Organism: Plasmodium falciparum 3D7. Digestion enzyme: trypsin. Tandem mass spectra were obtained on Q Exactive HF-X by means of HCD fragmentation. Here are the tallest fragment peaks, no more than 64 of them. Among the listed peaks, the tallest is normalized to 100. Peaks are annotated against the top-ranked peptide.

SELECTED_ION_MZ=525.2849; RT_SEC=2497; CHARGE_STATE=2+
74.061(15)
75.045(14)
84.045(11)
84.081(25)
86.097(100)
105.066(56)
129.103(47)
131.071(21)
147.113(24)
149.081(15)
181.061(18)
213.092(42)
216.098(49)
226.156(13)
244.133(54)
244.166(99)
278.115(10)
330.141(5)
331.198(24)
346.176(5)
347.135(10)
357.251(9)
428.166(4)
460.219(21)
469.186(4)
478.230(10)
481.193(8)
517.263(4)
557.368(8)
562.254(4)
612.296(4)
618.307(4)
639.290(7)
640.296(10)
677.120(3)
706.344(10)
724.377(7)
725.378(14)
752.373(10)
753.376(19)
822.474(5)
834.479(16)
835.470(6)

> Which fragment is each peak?
84.045  immonium Q-17
84.081  immonium K-17
86.097  immonium L/I
129.103  y1-18
147.113  y1
216.098  b2
226.156  y2-18
244.166  y2
330.141  b3
357.251  y3
478.230  int(NYSL)
557.368  y5
834.479  y7

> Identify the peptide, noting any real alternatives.
SQNYSLIPK - 0.99

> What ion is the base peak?
m/z 86.097 is labelled immonium L/I, which refers to the immonium ion of leucine or isoleucine.

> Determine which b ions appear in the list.
b2 and b3.

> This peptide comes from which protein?
UVB-resistance protein UVR8 homologue (PF3D7_1137400, Q8IHZ1), residues 113 to 121.

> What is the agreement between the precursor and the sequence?
The expected m/z is 525.2849, making the error -0.1 ppm.